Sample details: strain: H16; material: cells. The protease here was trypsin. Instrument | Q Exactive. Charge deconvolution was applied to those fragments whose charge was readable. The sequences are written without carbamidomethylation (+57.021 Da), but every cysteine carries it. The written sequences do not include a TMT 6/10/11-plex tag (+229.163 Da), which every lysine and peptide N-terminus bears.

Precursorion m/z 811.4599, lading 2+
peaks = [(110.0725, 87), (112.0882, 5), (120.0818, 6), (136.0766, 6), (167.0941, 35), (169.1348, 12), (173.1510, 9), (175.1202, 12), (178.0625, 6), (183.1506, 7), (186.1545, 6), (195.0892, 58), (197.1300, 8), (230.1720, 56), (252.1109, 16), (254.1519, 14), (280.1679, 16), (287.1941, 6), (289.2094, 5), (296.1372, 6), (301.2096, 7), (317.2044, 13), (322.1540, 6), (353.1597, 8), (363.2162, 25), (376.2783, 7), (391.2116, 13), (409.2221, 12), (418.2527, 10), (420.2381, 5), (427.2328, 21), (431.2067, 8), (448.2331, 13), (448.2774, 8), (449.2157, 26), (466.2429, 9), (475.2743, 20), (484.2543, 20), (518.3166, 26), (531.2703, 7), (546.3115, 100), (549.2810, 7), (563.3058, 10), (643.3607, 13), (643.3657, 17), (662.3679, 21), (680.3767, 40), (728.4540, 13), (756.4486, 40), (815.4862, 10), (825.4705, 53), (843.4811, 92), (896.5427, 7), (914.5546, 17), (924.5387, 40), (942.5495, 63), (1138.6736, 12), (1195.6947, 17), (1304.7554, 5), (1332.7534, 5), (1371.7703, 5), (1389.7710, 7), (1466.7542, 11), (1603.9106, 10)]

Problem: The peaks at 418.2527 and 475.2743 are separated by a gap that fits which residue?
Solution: Here the gap is 57.0216, a match for glycine (G) with its residue mass of 57.0215.

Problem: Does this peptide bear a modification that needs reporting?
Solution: Negative.

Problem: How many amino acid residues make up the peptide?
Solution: The peptide has 15 residues.

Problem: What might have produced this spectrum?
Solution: STGAPISVPVGHGTL
Certainty: 99%
Also possible: none

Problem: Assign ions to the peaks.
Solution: 110.0725 is Imm-H, 167.0941 is internal GH-28, 169.1348 is internal VP-28, 195.0892 is internal GH, 197.1300 is internal VP, 230.1720 is cleaved tag, 252.1109 is internal GHG, 254.1519 is internal PVG, 289.2094 is a1, 296.1372 is internal HGT, 317.2044 is b1, 353.1597 is internal GHGT, 391.2116 is internal PVGH, 409.2221 is y4-18, 418.2527 is b2, 427.2328 is y4, 448.2331 is internal PVGHG, 466.2429 is y5-18, 475.2743 is b3, 484.2543 is y5, 518.3166 is a4, 546.3115 is b4, 549.2810 is internal PVGHGT, 643.3607 is b5, 662.3679 is y7-18, 680.3767 is y7, 728.4540 is a6, 756.4486 is b6, 815.4862 is a7, 825.4705 is b7-18, 843.4811 is b7, 914.5546 is a8, 924.5387 is b8-18, 942.5495 is b8, 1138.6736 is b10, 1195.6947 is b11, 1304.7554 is a12, 1332.7534 is b12, 1371.7703 is b13-18, 1389.7710 is b13

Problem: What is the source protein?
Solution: ATP synthase subunit beta (atpD, Q0K5M7), residues 77 to 91.

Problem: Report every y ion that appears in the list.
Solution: y4, y5 and y7.